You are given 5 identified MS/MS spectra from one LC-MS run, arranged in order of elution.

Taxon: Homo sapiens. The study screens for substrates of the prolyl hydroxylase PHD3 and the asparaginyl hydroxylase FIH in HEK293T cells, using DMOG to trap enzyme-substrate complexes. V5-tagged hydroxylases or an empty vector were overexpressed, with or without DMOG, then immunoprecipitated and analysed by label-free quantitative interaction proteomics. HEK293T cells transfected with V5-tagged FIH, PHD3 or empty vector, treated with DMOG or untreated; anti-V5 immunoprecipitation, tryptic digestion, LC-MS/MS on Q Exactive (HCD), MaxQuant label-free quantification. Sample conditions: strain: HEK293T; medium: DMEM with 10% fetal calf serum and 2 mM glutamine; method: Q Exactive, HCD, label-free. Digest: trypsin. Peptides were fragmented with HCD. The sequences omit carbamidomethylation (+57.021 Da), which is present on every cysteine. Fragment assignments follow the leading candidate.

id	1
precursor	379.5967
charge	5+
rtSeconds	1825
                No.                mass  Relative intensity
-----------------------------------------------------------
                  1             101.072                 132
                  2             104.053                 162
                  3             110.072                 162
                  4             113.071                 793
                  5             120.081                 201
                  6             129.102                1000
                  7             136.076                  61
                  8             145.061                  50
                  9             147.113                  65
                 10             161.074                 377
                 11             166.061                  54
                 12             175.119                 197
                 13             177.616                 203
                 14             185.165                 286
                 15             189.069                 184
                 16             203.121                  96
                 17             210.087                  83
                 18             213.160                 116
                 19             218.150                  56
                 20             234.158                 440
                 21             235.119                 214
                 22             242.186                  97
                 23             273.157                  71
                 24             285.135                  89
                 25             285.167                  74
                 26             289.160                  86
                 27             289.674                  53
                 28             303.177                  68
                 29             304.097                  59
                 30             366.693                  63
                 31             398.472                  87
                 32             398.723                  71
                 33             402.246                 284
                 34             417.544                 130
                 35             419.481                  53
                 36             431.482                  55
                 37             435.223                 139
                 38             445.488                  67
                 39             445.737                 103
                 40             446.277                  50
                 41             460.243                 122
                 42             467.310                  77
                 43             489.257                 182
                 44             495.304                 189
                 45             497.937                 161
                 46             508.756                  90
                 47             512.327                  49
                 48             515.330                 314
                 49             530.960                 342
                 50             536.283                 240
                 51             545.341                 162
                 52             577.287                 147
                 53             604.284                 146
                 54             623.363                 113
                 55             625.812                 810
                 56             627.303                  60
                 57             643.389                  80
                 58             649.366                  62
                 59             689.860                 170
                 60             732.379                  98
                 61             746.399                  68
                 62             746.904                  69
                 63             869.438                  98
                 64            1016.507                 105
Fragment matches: [(175.119, "y1 +R"), (303.177, "y2 +Q"), (489.257, "y3 +W"), (604.284, "y4 +D"), (732.379, "y5 +K"), (366.693, "y5 2+"), (869.438, "y6 +H"), (435.223, "y6 2+"), (1016.507, "y7 +F"), (508.756, "y7 2+"), (577.287, "y8 2+ +H"), (625.812, "y9 2+ +P"), (417.544, "y9 3+"), (689.860, "y10 2+ +K"), (460.243, "y10 3+"), (746.399, "y11 2+ +L"), (497.937, "y11 3+"), (530.960, "y12 3+ +V"), (304.097, "b3 +N[Deamidated]GM"), (285.167, "y2-H2O"), (145.061, "a2"), (101.072, "imm. Q"), (104.053, "imm. M"), (110.072, "imm. H"), (120.081, "imm. F"), (746.904, "y11 2+ 13C")]
Hits:
1) N[Deamidated]GMVLKPHFHKDWQR [almost certain]
Matched intensity: 38%; Source protein: Large ribosomal subunit protein eL13 (RPL13, P26373); Observed mass: 1892.947 Da; Stretches of unproven order: N1-M3

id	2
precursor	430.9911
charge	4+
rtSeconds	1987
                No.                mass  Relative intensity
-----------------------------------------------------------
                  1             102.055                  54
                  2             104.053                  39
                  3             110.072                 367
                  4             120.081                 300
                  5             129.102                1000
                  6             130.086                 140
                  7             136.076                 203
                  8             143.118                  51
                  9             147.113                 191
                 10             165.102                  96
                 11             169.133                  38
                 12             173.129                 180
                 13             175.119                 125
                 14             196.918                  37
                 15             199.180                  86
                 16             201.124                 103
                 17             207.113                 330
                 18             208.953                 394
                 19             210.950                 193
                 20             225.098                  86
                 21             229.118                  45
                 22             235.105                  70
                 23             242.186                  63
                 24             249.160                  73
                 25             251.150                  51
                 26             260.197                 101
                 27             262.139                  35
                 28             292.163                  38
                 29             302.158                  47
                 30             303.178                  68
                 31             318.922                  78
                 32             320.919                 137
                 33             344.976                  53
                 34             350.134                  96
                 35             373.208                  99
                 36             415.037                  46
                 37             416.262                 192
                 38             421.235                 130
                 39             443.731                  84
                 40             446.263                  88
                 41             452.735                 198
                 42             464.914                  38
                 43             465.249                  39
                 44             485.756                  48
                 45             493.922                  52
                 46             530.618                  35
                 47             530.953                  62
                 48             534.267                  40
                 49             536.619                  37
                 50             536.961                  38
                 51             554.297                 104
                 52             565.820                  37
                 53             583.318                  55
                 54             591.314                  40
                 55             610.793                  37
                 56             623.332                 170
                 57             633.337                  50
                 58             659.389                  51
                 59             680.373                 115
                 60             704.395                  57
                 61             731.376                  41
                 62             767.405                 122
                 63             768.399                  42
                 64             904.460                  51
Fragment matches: [(147.113, "y1 +K"), (260.197, "y2 +L"), (446.263, "y4 +GE"), (583.318, "y5 +H"), (292.163, "y5 2+"), (680.373, "y6 +P"), (767.405, "y7 +S"), (904.460, "y8 +H"), (452.735, "y8 2+"), (302.158, "y8 3+"), (565.820, "y10 2+ +LI"), (623.332, "y11 2+ +D"), (464.914, "y12 3+ +F"), (493.922, "y13 3+ +S"), (536.619, "y14 3+ +K"), (242.186, "b2 +IK"), (591.314, "b5 +SFD"), (704.395, "b6 +L"), (731.376, "b13 2+"), (129.102, "y1-H2O"), (130.086, "y1-NH3"), (443.731, "y8-H2O 2+"), (350.134, "int SFD"), (534.267, "int PHGEL"), (102.055, "imm. E"), (110.072, "imm. H"), (120.081, "imm. F"), (465.249, "y12 3+ 13C")]
Hits:
1) IKSFDLIHSPHGELK [almost certain]
Matched intensity: 51%; Source protein: WD repeat-containing protein 3 (WDR3, Q9UNX4); Observed mass: 1719.935 Da; Stretches of unproven order: G12-E13

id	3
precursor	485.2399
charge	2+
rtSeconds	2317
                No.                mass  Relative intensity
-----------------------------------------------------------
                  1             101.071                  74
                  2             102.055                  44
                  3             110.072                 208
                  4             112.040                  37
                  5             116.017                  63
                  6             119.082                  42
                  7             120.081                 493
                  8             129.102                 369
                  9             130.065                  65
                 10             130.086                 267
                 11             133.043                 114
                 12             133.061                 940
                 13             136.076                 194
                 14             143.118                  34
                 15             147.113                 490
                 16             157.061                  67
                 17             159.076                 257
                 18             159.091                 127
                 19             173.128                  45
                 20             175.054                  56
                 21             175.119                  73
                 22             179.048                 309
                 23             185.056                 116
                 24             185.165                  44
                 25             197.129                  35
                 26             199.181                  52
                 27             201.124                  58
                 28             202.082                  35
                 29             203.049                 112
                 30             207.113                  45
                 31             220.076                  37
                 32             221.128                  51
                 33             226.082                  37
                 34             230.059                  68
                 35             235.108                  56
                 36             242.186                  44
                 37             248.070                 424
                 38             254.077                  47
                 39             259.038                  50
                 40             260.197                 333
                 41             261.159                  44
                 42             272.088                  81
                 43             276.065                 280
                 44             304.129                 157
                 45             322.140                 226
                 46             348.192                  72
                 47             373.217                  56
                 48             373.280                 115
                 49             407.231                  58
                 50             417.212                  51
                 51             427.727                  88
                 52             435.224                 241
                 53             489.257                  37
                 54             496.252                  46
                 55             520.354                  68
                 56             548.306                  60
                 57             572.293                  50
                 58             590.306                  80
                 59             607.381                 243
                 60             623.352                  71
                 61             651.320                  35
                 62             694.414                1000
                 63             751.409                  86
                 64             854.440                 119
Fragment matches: [(147.113, "y1 +K"), (260.197, "y2 +I"), (373.280, "y3 +L"), (520.354, "y4 +F"), (607.381, "y5 +S"), (694.414, "y6 +S"), (854.440, "y7 +C"), (427.727, "y7 2+"), (276.065, "b2 +N[Deamidated]C"), (129.102, "y1-H2O"), (130.086, "y1-NH3"), (242.186, "y2-H2O"), (259.038, "b2-NH3"), (248.070, "a2"), (207.113, "int SF-CO"), (235.108, "int SF"), (261.159, "int FL"), (304.129, "int SSF-H2O"), (322.140, "int SSF"), (348.192, "int SFL"), (435.224, "int SSFL"), (120.081, "imm. F"), (133.043, "imm. C(cam)")]
Hits:
1) N[Deamidated]CSSFLIK [almost certain]
Matched intensity: 57%; Source protein: Large ribosomal subunit protein eL28 (RPL28, P46779); Observed mass: 968.465 Da; Stretches of unproven order: none

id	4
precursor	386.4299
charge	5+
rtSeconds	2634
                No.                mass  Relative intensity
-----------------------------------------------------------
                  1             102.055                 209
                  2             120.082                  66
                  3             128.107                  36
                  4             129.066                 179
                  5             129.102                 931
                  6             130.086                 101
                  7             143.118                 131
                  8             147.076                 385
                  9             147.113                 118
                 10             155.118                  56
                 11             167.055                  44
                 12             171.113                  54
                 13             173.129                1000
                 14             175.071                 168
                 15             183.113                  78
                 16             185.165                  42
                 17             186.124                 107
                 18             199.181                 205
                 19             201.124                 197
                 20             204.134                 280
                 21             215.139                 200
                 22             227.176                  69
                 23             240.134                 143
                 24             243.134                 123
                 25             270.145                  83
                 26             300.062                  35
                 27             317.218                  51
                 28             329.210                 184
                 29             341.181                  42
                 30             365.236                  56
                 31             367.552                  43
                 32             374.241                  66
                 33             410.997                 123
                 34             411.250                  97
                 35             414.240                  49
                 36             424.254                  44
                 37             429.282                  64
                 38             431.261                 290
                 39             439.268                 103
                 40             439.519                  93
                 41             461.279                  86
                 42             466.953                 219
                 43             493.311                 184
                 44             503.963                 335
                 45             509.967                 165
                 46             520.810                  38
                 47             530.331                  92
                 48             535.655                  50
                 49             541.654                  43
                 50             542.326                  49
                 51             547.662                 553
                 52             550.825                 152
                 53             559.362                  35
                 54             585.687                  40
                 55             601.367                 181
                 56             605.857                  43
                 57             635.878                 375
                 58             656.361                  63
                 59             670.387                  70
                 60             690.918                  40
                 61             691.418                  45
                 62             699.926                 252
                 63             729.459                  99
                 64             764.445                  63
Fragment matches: [(147.113, "y1 +K"), (204.134, "y2 +G"), (317.218, "y3 +L"), (374.241, "y4 +G"), (431.261, "y5 +G"), (530.331, "y6 +V"), (601.367, "y7 +A"), (729.459, "y8 +K"), (365.236, "y8 2+"), (429.282, "y9 2+ +K"), (493.311, "y11 2+ +GA"), (329.210, "y11 3+"), (550.825, "y12 2+ +D"), (367.552, "y12 3+"), (635.878, "y14 2+ +GL"), (424.254, "y14 3+"), (699.926, "y15 2+ +K"), (466.953, "y15 3+"), (764.445, "y16 2+ +E"), (509.967, "y16 3+"), (547.662, "y17 3+ +L"), (175.071, "b2 +SS"), (129.102, "y1-H2O"), (130.086, "y1-NH3"), (186.124, "y2-H2O"), (690.918, "y15-H2O 2+"), (691.418, "y15-NH3 2+"), (270.145, "b3-H2O"), (147.076, "a2"), (129.066, "int GA"), (143.118, "int GL-CO"), (171.113, "int GL"), (173.129, "int SL-CO"), (183.113, "int SL-H2O"), (199.181, "int LL-CO"), (201.124, "int SL"), (215.139, "int LE-CO"), (227.176, "int LL"), (243.134, "int LE"), (102.055, "imm. E")]
Hits:
1) SSLLEKGLDGAKKAVGGLGK [almost certain]
Matched intensity: 81%; Source protein: Dermcidin (DCD, P81605); Observed mass: 1927.113 Da; Stretches of unproven order: G7-L8, G10-A11

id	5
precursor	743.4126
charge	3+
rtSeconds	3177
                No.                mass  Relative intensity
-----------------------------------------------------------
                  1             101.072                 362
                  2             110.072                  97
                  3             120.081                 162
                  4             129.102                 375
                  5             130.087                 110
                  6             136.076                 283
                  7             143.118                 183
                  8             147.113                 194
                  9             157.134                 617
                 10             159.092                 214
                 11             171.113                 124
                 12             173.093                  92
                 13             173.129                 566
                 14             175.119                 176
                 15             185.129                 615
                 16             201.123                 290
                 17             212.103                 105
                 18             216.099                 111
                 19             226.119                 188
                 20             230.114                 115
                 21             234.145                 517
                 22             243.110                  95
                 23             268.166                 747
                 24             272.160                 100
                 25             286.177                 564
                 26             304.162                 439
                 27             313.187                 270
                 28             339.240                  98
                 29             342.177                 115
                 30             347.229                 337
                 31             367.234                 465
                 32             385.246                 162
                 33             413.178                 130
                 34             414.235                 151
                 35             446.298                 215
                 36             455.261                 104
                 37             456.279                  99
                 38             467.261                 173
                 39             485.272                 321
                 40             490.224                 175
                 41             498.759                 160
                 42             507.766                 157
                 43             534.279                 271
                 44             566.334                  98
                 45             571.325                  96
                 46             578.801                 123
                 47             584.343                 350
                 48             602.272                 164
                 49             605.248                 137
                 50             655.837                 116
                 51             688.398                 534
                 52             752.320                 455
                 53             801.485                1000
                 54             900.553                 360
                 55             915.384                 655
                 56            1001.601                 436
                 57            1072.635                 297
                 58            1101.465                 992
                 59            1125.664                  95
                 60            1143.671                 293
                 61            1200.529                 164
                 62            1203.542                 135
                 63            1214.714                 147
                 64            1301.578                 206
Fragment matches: [(147.113, "y1 +K"), (234.145, "y2 +S"), (347.229, "y3 +L"), (446.298, "y4 +V"), (688.398, "y6 +NQ"), (801.485, "y7 +L"), (900.553, "y8 +V"), (1001.601, "y9 +T"), (1072.635, "y10 +A"), (1143.671, "y11 +A"), (1214.714, "y12 +A"), (185.129, "b2 +LA"), (313.187, "b3 +Q"), (414.235, "b4 +T"), (485.272, "b5 +A"), (584.343, "b6 +V"), (129.102, "y1-H2O"), (130.087, "y1-NH3"), (1125.664, "y11-H2O"), (467.261, "b5-H2O"), (566.334, "b6-H2O"), (157.134, "a2"), (143.118, "int AV-CO"), (171.113, "int AV"), (173.093, "int TA"), (173.129, "int VT-CO"), (201.123, "int VT"), (212.103, "int QT-H2O"), (216.099, "int TN"), (230.114, "int QT"), (243.110, "int NQ"), (272.160, "int TAV"), (342.177, "int NQV"), (455.261, "int VLNQ"), (101.072, "imm. Q")]
Hits:
1) LAQTAVTNNTAAATVLNQVLSK [almost certain]
Matched intensity: 56%; Source protein: RNA-binding protein 20 (RBM20, Q5T481); Observed mass: 2227.216 Da; Stretches of unproven order: L1-A2, T7-T10, N17-Q18
Likely interfering peptide: AITVWYFDADER, 2+, precursor 743.35. Ions: y1 175.119, b3 286.177, y2 304.162, b4 385.246, y4 490.224, b5 571.325, y6 752.320, y7 915.384, y8 1101.465, y9 1200.529, y10 1301.578